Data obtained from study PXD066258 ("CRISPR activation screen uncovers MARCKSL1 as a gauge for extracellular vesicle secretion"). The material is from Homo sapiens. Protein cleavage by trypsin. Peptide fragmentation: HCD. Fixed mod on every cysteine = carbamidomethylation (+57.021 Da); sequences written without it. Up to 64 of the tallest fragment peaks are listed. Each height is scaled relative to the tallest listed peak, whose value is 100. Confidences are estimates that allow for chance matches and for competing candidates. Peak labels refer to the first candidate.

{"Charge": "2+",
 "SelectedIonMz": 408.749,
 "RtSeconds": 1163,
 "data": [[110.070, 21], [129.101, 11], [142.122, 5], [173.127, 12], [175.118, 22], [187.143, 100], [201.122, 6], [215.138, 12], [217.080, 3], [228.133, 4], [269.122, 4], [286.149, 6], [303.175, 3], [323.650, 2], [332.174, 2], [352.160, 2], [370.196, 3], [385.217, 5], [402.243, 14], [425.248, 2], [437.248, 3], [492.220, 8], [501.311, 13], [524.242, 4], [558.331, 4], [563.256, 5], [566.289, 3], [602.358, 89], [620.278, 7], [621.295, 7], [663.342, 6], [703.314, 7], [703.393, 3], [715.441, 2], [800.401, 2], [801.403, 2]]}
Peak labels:
- internal-TV-CO, 173.127
- y1, 175.118
- a2, 187.143
- internal-TV, 201.122
- b2, 215.138
- internal-VQ, 228.133
- y2-NH3, 286.149
- y2, 303.175
- y3-NH3, 385.217
- y3, 402.243
- y4, 501.311
- y5, 602.358
- y6, 715.441
First choice: TITVVQR, probability 0.99
Mods: none
Chemical formula: C35H65N11O11
Share of listed intensity explained: 71%
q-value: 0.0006
From protein: Pre-mRNA-splicing factor RBM22 (RBM22, Q9NW64)
Protein positions: 260-266
Protein's organism: Homo sapiens
Order taken from the database: none